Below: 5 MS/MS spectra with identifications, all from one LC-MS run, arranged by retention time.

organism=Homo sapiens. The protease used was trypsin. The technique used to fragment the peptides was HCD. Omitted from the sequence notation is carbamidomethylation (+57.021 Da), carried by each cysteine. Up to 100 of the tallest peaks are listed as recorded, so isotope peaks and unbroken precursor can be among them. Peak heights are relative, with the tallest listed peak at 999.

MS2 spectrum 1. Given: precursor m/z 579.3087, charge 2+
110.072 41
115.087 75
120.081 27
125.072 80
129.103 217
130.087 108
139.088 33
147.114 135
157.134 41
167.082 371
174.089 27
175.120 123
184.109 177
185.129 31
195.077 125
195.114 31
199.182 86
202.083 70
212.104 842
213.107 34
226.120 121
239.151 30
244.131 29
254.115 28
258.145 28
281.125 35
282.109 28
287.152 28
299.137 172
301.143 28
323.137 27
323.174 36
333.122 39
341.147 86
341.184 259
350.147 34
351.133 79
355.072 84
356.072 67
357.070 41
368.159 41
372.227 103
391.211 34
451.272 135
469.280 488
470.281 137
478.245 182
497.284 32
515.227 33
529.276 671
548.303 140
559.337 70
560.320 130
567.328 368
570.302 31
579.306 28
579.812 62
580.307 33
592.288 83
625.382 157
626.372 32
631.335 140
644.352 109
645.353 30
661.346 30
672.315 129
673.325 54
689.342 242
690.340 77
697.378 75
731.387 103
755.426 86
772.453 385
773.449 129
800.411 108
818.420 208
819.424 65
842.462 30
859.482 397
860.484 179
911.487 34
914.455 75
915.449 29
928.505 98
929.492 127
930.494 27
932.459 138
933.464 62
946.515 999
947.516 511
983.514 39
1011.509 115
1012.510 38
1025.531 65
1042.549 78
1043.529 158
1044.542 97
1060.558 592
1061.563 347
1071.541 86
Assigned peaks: y1 +K 147.114 | y3 +PQ 372.227 | y4 +P 469.280 | y5 +R 625.382 | y6 +F 772.453 | y7 +S 859.482 | y8 +S 946.515 | y9 +N 1060.558 | b2 +PN 212.104 | b3 +S 299.137 | b6 +SFR 689.342 | b9 +PPQ 1011.509 | y1-H2O 129.103 | y1-NH3 130.087 | y2-NH3 258.145 | y4-H2O 451.272 | y6-NH3 755.426 | y7-NH3 842.462 | y8-H2O 928.505 | y8-NH3 929.492 | y9-H2O 1042.549 | y9-NH3 1043.529 | b2-NH3 195.077 | b3-H2O 281.125 | b3-NH3 282.109 | b4-H2O 368.159 | b5-H2O 515.227 | b6-NH3 672.315 | a2 184.109 | a6 661.346 | a9 983.514 | p-H2O^2+ 570.302 | p^2+ 579.306 | internal NS-CO 174.089 | internal PP 195.114 | internal NS 202.083 | internal PQ 226.120 | internal PPQ 323.174 | internal SFR 391.211 | internal SSFR 478.245 | immonium F 120.081 | b2 iso1 213.107 | y4 iso1 470.281 | b6 iso1 690.340 | y6 iso1 773.449 | y7 iso1 860.484 | y8-NH3 iso1 930.494 | y8 iso1 947.516 | b9 iso1 1012.510 | y9-NH3 iso1 1044.542 | y9 iso1 1061.563
Candidates, best first:
1) PNSSFRPPQK - 99%

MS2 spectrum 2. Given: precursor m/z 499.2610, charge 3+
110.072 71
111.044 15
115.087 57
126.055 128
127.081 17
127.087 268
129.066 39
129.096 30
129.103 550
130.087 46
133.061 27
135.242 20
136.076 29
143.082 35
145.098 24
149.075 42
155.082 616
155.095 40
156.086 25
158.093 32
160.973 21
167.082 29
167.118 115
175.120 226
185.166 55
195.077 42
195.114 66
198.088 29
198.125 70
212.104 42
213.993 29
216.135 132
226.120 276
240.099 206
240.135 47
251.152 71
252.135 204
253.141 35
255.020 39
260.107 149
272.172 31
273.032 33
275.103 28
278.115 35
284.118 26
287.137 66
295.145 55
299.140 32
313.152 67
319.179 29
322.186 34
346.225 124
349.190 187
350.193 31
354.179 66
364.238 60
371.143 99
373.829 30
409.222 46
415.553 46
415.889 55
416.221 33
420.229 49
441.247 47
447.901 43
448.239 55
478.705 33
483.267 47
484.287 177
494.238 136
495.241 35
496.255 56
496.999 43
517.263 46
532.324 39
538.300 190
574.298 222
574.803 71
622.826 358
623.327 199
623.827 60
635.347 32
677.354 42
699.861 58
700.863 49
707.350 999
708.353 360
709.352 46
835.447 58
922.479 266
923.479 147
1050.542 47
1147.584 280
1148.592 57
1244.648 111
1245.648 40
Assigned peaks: y1 +R 175.120 | y2 +F 322.186 | y3 +S 409.222 | y4 +S 496.255 | y6 +PN 707.350 | y6^2+ 354.179 | y7 +K 835.447 | y8 +S 922.479 | y9 +Q 1050.542 | y10 +P 1147.584 | y11 +P 1244.648 | y11^2+ 622.826 | y11^3+ 415.553 | y12^3+ +P 447.901 | y13^2+ +G 699.861 | b2 +PG 155.082 | b3 +P 252.135 | b4 +P 349.190 | b6 +PQ 574.298 | y1-NH3 158.093 | y9-NH3^2+ 517.263 | a2 127.087 | internal PP-CO 167.118 | internal PP 195.114 | internal PQ-CO 198.125 | internal PN 212.104 | internal SK 216.135 | internal PQ 226.120 | internal PQS 313.152 | internal PPPQ 420.229 | internal PQSK 441.247 | internal PPQSK 538.300 | b2 iso1 156.086 | b4 iso1 350.193 | y11^3+ iso1 415.889 | y11^3+ iso2 416.221 | y12^3+ iso1 448.239 | y11^2+ iso1 623.327 | y11^2+ iso2 623.827 | y6 iso1 708.353 | y6 iso2 709.352 | y8 iso1 923.479 | y10 iso1 1148.592 | y11 iso1 1245.648
Candidates, best first:
1) PGPPPQSKPNSSFR - 99%

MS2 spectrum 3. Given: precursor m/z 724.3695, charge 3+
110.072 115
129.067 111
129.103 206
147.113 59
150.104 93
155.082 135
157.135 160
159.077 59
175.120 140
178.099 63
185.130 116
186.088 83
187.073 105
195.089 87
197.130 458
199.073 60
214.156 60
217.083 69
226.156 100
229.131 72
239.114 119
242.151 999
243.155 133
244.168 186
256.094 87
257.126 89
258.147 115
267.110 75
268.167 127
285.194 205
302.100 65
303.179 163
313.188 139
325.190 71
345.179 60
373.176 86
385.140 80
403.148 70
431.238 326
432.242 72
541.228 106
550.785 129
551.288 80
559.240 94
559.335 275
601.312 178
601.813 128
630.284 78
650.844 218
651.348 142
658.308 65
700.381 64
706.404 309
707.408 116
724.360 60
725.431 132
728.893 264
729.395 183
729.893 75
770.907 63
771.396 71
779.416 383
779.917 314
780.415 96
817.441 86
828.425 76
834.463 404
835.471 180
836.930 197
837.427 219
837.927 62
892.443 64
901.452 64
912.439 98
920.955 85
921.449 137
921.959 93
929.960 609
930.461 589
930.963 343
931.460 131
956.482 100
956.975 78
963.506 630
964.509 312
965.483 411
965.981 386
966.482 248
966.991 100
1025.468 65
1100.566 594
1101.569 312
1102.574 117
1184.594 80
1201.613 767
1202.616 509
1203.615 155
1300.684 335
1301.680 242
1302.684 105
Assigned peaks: y1 +R 175.120 | y7 834.463 | y8 +E 963.506 | y9 +H 1100.566 | y9^2+ 550.785 | y10 +T 1201.613 | y10^2+ 601.312 | y11 +V 1300.684 | y11^2+ 650.844 | y12^2+ +V 700.381 | y13^2+ +G 728.893 | y14^2+ +T 779.416 | y15^2+ +D 836.930 | y16^2+ +E 901.452 | y17^2+ +G 929.960 | y18^2+ +A 965.483 | b2 +GA 129.067 | b3 +L 242.151 | b4 +A 313.188 | y7-NH3 817.441 | y10-NH3 1184.594 | y14-NH3^2+ 770.907 | y15-NH3^2+ 828.425 | y16-H2O^2+ 892.443 | y17-H2O^2+ 920.955 | y17-NH3^2+ 921.449 | y18-H2O^2+ 956.482 | a3 214.156 | immonium H 110.072 | b3 iso1 243.155 | y9^2+ iso1 551.288 | y10^2+ iso1 601.813 | y11^2+ iso1 651.348 | y13^2+ iso1 729.395 | y13^2+ iso2 729.893 | y14^2+ iso1 779.917 | y14^2+ iso2 780.415 | y7 iso1 835.471 | y15^2+ iso1 837.427 | y15^2+ iso2 837.927 | y17-NH3^2+ iso1 921.959 | y17^2+ iso1 930.461 | y17^2+ iso2 930.963 | y17^2+ iso3 931.460 | y18-H2O^2+ iso1 956.975 | y8 iso1 964.509 | y18^2+ iso1 965.981 | y18^2+ iso2 966.482 | y18^2+ iso3 966.991 | y9 iso1 1101.569 | y9 iso2 1102.574 | y10 iso1 1202.616 | y10 iso2 1203.615 | y11 iso1 1301.680 | y11 iso2 1302.684
Candidates, best first:
1) GALAGEDTGVVTHEQ(+0.98)FKAALR - 90%

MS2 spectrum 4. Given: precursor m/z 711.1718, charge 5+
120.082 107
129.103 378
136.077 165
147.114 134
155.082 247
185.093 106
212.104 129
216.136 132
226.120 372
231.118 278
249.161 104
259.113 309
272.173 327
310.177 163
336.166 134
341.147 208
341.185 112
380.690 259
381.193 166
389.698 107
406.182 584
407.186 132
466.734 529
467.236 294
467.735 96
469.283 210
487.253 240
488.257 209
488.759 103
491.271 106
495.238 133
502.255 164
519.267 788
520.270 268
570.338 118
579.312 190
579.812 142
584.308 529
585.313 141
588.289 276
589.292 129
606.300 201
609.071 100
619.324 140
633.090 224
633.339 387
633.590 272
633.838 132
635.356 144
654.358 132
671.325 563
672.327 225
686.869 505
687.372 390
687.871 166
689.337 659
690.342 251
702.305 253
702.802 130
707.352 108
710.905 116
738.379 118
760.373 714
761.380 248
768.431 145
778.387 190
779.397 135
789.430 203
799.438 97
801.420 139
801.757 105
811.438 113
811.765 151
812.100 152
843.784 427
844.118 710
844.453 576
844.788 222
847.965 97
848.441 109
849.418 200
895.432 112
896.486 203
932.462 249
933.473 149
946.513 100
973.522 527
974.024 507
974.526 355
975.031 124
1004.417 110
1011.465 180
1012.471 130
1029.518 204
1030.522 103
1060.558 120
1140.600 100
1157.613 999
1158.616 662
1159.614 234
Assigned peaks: y1 +K 147.114 | y4 +PPQ 469.283 | y8 946.513 | y9 +N 1060.558 | y10 +P 1157.613 | y10^2+ 579.312 | y12^2+ +SK 686.869 | y14^2+ +PQ 799.438 | y15^2+ +P 847.965 | y16^2+ +P 896.486 | y18^2+ +PG 973.522 | y23^3+ 811.438 | y24^3+ +P 843.784 | y1-H2O 129.103 | y10-NH3 1140.600 | internal ATAP 341.185 | internal PSSSK 487.253 | internal PPSSSK 584.308 | internal PPPQSK 635.356 | internal PNSSFR 689.337 | immonium F 120.082 | y10^2+ iso1 579.812 | internal PPSSSK iso1 585.313 | y12^2+ iso1 687.372 | y12^2+ iso2 687.871 | internal PNSSFR iso1 690.342 | y23^3+ iso1 811.765 | y23^3+ iso2 812.100 | y24^3+ iso1 844.118 | y24^3+ iso2 844.453 | y24^3+ iso3 844.788 | y18^2+ iso1 974.024 | y18^2+ iso2 974.526 | y18^2+ iso3 975.031 | y10 iso1 1158.616 | y10 iso2 1159.614
Candidates, best first:
1) (+42.01)-SMFLSTAATAPPSSSKPGPPPQSKPNSSFRPPQK - 90%

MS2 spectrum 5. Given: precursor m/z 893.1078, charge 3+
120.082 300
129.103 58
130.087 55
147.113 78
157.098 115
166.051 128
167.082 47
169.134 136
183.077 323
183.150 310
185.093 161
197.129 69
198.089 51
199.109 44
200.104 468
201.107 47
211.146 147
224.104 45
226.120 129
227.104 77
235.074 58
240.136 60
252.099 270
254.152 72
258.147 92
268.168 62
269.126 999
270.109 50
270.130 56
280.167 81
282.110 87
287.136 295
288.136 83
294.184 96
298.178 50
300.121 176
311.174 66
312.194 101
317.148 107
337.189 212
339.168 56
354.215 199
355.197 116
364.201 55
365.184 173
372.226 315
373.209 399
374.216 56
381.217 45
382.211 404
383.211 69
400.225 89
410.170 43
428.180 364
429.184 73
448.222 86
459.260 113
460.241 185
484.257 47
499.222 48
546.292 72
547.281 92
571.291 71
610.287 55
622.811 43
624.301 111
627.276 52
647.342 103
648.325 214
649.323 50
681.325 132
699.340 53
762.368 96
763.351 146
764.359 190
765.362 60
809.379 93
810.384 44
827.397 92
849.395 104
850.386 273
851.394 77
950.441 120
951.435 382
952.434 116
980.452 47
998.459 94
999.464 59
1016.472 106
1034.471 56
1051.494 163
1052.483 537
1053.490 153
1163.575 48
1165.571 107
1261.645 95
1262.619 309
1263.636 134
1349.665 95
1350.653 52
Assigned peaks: y1 +K 147.113 | y3 +PQ(+0.98) 373.209 | y4 +S 460.241 | y5 +S 547.281 | y6 +T 648.325 | y7 +D 763.351 | y8 +S 850.386 | y9 +T 951.435 | y10 +T 1052.483 | y11 +L 1165.571 | y12 +P 1262.619 | y13 +S 1349.665 | b2 +AQ 200.104 | b3 +S 287.136 | b4 +L 400.225 | b7 +PSD 699.340 | b8 +Q 827.397 | y1-H2O 129.103 | y1-NH3 130.087 | y2-H2O 258.147 | y10-H2O 1034.471 | y12-H2O^2+ 622.811 | b2-NH3 183.077 | b3-H2O 269.126 | b3-NH3 270.109 | b4-H2O 382.211 | b7-H2O 681.325 | b8-H2O 809.379 | b12-H2O 1163.575 | a4 372.226 | internal VG 157.098 | internal PS-H2O 167.082 | internal PV-CO 169.134 | internal LP-CO 183.150 | internal PS 185.093 | internal PV 197.129 | internal PQ(+0.98)-CO 199.109 | internal LP 211.146 | internal QP 226.120 | internal PQ(+0.98) 227.104 | internal PVG 254.152 | internal SLP-H2O 280.167 | internal PSD-H2O 282.110 | internal PLT-H2O 294.184 | internal SLP 298.178 | internal PSD 300.121 | internal PLT 312.194 | internal PSDQ 428.180 | internal PSDQPV 624.301 | immonium F 120.082 | b2 iso1 201.107 | b3-H2O iso1 270.130 | y3 iso1 374.216 | b4-H2O iso1 383.211 | internal PSDQ iso1 429.184 | y6 iso1 649.323 | b8-H2O iso1 810.384 | y8 iso1 851.394 | y9 iso1 952.434 | y10 iso1 1053.490
Candidates, best first:
1) AQSLPSDQPVGTFSPLTTSDTSSPQ(+0.98)K - 99%